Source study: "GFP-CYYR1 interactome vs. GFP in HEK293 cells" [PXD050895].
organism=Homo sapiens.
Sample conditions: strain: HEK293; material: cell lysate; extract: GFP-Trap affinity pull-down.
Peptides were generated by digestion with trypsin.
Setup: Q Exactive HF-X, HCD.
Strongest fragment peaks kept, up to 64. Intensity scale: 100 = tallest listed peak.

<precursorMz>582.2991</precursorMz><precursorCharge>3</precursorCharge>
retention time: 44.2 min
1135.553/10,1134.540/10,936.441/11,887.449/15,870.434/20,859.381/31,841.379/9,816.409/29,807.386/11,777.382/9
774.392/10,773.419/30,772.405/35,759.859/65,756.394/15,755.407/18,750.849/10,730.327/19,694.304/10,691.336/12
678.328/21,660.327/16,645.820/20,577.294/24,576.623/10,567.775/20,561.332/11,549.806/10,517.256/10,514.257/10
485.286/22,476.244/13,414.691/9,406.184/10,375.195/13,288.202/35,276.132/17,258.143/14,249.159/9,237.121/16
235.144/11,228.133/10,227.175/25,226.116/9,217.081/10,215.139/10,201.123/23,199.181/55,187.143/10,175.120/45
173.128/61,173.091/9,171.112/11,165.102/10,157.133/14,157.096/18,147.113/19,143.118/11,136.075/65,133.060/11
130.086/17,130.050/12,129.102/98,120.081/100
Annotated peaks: [(147.113, "y1 +K"), (773.419, "y6"), (514.257, "b4"), (730.327, "b6 +SE"), (859.381, "b7 +E"), (129.102, "y1-H2O"), (130.086, "y1-NH3"), (258.143, "y2-H2O"), (755.407, "y6-H2O"), (756.394, "y6-NH3"), (841.379, "b7-H2O"), (576.623, "precursor-NH3³⁺")]
Peptide: RDELSEEINNLREK
P(correct): 90%
Competing matches: none in contention
PTMs: none | Molecular formula: C71H121N23O28 | Calculated mass: 1743.8751 Da | Mass error: +0.2 ppm | Explained intensity: 21% | Bonds covered: 5 of 13 | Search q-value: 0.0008 | Source protein: Retrotransposon-derived protein PEG10 (PEG10, Q86TG7) | Residues: 6-19 | Taxon: Homo sapiens | Neutral mass: 1743.875 Da